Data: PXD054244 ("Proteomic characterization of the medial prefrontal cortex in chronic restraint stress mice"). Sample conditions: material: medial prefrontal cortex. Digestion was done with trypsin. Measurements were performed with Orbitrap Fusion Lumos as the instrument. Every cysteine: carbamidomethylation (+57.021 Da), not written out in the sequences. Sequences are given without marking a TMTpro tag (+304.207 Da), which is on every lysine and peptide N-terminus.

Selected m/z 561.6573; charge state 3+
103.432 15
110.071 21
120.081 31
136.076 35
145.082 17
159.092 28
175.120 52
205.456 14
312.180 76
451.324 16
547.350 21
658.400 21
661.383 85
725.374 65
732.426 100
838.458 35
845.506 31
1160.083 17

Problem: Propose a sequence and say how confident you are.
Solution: ELNALIGLAGDHR (0.99)

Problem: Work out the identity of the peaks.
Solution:
ion	m/z
imm(H)	110.071
y1	175.120
y2	312.180
b2	547.350
b3	661.383
y7	725.374
b4	732.426
y8	838.458
b5	845.506

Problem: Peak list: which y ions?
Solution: y1, y2, y7 and y8.

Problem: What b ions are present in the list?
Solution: b2, b3, b4 and b5.

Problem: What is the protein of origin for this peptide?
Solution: EF-hand calcium-binding domain-containing protein 14 (Efcab14, Q8BGQ6), residues 6 to 18.